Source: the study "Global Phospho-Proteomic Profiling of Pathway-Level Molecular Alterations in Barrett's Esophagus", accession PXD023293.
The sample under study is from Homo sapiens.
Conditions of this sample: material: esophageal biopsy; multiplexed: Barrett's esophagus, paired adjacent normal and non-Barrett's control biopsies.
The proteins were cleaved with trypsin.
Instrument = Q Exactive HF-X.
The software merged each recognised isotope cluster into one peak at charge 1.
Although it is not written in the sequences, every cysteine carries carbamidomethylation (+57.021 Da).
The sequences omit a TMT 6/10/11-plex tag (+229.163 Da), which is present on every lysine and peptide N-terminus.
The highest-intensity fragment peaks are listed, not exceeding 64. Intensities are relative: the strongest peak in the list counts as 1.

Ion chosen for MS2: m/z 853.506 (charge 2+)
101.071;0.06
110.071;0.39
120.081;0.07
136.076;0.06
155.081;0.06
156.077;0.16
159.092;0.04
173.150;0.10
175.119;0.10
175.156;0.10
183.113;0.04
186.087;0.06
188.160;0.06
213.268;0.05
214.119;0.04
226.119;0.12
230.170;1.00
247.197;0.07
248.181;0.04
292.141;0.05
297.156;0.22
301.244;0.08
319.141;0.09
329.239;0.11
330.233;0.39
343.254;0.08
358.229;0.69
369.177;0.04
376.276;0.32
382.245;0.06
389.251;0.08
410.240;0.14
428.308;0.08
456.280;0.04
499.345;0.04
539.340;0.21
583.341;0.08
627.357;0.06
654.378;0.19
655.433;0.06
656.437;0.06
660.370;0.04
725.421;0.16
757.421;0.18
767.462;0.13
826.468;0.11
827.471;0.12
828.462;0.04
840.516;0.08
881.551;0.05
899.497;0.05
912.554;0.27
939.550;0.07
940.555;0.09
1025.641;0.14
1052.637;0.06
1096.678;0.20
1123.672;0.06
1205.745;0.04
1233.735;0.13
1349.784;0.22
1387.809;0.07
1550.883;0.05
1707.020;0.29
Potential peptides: {"QPQAIITWYK": "almost certain, 99%"}
Chemical formula: C76[13C]8H130N16[15N]2O19; Calculated monoisotopic mass: 1704.9969 Da; Share of listed intensity explained: 47%; Cleavages seen: 8 of 9; Source protein: Basement membrane-specific heparan sulfate proteoglycan core protein (HSPG2, P98160); Position in protein: 2656-2665; Protein's organism: Homo sapiens; Precursor neutral mass: 1704.997 Da; Order taken from the database: P2-Q3
Assigned peaks: [(101.071, "imm Q"), (136.076, "imm Y"), (159.092, "imm W"), (230.170, "intact tag"), (297.156, "internal PQA"), (330.233, "a1"), (358.229, "b1"), (376.276, "y1"), (410.240, "internal PQAI"), (539.340, "y2"), (583.341, "b3"), (654.378, "b4"), (725.421, "y3"), (767.462, "b5"), (826.468, "y4"), (939.550, "y5"), (1052.637, "y6"), (1123.672, "y7")]